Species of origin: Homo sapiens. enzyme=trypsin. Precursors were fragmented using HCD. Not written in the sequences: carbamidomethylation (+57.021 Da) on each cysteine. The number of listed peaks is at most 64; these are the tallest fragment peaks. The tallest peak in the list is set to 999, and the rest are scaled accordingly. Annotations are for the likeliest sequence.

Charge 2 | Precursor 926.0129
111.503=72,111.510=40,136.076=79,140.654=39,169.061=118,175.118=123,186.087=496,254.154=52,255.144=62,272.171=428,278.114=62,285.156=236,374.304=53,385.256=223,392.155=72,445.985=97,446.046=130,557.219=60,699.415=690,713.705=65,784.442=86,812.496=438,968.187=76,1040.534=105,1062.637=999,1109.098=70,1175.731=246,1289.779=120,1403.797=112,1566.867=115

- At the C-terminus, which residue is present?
  Arginine (R).

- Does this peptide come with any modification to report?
  No modification to report.

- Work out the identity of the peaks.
  136.08 → imm. Y
169.06 → b2-NH3
175.12 → y1
186.09 → b2
255.14 → y2-NH3
272.17 → y2
278.11 → internal YN
285.16 → b3
385.26 → y3
392.16 → internal YNN
699.42 → y6
812.50 → y7
1062.64 → y9
1175.73 → y10
1289.78 → y11
1403.80 → y12
1566.87 → y13

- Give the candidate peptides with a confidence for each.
  GQVYNNLHLLSQVLPR (very strong, 99%)

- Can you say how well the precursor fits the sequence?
  Using the theoretical m/z of 926.0154, one obtains an error of -2.7 ppm.

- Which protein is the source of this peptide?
  Alpha-N-acetylgalactosaminide alpha-2,6-sialyltransferase 5 (ST6GALNAC5, Q9BVH7), residues 183 to 198.

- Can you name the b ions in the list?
  b2 and b3.